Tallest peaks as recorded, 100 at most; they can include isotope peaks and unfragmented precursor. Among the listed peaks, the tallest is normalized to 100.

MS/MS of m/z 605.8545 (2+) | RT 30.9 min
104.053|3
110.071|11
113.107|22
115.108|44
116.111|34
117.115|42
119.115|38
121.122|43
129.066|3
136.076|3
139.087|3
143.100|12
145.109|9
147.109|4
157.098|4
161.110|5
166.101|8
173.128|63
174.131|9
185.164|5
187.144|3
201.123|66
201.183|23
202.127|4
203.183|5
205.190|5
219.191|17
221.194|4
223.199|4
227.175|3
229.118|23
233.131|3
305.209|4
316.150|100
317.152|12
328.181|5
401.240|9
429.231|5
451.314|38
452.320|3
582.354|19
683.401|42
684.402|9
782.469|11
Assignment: SLDLVTMK[iTRAQ8plex] (0.99)
Mods: an iTRAQ 8-plex tag on K8
Theoretical neutral mass: 1209.6946 Da
Share of listed intensity explained: 81%
Bond coverage: 6 of 7
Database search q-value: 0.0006
Precursor neutral mass: 1209.694 Da
Annotation: 316.150 (b3); 201.123 (b2); 173.128 (a2); 115.108 (tag reporter); 121.122 (tag reporter); 683.401 (y3); 117.115 (tag reporter); 119.115 (tag reporter); 451.314 (y1); 116.111 (tag reporter); 229.118 (LD internal); 113.107 (tag reporter); 582.354 (y2); 317.152 (b3 isotope); 782.469 (y4); 174.131 (a2 isotope); 684.402 (y3 isotope); 429.231 (b4); 305.209 (whole tag); 202.127 (b2 isotope); 104.053 (immonium M); 452.320 (y1 isotope)

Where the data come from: The digesting enzyme was trypsin. MS instrument: Q Exactive.